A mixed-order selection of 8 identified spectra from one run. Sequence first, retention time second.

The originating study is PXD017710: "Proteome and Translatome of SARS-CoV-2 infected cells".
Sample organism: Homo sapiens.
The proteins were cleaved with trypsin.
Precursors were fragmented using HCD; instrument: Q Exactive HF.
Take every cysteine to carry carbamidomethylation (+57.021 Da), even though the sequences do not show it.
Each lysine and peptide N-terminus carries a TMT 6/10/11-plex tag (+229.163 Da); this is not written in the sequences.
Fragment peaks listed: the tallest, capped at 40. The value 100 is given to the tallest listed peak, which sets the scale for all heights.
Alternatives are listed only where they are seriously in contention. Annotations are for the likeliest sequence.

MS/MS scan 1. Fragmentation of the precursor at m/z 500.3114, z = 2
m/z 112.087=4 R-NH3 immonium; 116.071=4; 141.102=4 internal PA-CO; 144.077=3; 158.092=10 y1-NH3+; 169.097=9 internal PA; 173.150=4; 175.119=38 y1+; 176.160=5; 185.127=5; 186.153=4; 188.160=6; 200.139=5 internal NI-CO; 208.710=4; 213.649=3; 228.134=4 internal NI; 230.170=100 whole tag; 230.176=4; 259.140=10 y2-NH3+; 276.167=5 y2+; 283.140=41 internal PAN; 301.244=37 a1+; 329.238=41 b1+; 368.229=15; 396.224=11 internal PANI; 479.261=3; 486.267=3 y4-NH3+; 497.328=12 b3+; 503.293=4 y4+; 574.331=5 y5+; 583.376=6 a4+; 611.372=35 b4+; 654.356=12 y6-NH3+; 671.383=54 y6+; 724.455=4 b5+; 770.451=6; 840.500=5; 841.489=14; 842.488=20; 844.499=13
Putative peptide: VPANITR (99%)
RT (min): 31.2

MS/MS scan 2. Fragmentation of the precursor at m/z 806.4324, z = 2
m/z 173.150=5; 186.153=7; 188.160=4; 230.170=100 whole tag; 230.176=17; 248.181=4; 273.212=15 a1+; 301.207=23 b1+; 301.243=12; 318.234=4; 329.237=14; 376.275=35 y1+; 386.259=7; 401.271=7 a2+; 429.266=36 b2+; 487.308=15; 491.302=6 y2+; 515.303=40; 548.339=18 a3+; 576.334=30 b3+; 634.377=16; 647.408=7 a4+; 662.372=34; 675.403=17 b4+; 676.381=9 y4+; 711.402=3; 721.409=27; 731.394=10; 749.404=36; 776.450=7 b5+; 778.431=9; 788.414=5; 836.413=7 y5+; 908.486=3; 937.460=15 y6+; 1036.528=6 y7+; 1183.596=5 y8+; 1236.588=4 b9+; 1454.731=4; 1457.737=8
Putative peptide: AQFVTCGQDK (99%)
RT (min): 43.6

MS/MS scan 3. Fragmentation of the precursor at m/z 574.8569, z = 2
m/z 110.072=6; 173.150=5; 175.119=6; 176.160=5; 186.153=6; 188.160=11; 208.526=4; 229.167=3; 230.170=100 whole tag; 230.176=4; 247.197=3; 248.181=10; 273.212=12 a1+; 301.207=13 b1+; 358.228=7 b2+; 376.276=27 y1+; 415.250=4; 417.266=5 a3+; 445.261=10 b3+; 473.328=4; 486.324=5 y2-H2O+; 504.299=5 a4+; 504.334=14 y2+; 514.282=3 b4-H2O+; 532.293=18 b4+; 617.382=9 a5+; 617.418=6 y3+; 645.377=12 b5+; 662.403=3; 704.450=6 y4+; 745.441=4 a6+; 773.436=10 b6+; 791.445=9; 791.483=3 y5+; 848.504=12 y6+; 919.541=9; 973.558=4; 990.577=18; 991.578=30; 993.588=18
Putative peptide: AGSSLQK (99%)
RT (min): 22.8

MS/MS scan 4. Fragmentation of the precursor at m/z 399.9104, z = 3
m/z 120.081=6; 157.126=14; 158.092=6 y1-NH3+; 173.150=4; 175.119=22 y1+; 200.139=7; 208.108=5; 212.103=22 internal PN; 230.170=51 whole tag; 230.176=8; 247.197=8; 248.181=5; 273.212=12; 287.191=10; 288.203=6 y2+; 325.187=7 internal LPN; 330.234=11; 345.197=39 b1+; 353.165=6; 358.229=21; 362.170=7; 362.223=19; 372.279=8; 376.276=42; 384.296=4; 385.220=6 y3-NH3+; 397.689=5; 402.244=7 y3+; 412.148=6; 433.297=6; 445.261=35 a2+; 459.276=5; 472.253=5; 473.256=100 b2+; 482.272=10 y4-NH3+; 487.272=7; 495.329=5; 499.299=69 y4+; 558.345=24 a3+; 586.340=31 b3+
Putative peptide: DQLLPNLR (99%)
RT (min): 69.9

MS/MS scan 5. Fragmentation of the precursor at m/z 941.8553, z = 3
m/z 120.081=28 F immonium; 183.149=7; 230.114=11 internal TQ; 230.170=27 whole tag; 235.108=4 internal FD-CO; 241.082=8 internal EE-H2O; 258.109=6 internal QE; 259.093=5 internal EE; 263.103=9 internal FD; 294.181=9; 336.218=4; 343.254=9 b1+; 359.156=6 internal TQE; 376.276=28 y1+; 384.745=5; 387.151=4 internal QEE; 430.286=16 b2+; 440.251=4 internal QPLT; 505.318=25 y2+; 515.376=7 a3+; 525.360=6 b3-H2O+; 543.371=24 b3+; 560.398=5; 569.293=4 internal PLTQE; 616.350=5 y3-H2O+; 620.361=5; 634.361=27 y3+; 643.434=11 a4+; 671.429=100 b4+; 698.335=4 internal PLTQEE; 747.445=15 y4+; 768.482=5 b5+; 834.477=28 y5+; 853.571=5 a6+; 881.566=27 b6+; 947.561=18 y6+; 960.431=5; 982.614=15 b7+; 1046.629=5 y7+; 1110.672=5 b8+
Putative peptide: LSIQPLTQEEFDFVLSLEEK (99%)
RT (min): 127.8

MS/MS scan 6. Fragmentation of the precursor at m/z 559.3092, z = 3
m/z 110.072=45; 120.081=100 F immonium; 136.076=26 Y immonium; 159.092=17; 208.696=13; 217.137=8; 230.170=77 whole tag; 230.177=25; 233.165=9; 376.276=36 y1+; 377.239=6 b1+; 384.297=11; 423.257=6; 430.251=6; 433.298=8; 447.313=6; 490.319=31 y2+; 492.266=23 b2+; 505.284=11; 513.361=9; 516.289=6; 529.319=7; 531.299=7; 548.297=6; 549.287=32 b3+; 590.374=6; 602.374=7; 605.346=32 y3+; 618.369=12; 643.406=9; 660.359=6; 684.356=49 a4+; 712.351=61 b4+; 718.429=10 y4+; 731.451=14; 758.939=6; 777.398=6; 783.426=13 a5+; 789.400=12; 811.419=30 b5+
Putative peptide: FDGYVFLDNK (99%)
RT (min): 107.8

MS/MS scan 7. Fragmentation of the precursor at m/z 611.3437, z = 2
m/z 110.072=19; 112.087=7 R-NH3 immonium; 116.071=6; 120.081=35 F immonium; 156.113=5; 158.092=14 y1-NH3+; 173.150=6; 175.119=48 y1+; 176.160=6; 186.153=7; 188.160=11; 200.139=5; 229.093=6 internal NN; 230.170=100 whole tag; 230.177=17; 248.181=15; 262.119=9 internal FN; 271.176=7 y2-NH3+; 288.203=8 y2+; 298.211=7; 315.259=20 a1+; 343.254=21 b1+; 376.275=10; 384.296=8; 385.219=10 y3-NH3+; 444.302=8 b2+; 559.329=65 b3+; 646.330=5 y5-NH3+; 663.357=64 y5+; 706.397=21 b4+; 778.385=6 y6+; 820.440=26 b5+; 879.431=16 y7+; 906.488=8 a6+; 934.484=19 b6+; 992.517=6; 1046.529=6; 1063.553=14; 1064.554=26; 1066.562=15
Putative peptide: ITDFNNIR (99%)
RT (min): 59.8

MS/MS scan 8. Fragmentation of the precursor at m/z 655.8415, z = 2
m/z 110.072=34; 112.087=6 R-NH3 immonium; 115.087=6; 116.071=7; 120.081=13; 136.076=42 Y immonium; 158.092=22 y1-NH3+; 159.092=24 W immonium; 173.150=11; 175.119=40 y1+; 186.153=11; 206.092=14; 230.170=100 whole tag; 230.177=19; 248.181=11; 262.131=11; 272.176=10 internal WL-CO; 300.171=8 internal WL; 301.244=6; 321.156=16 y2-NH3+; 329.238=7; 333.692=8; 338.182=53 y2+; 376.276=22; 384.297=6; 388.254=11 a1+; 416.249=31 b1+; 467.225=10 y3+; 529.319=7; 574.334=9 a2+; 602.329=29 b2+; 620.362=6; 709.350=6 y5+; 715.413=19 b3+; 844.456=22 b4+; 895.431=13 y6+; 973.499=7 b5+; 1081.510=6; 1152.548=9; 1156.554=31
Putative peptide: WWLEEYR (99%)
RT (min): 93.6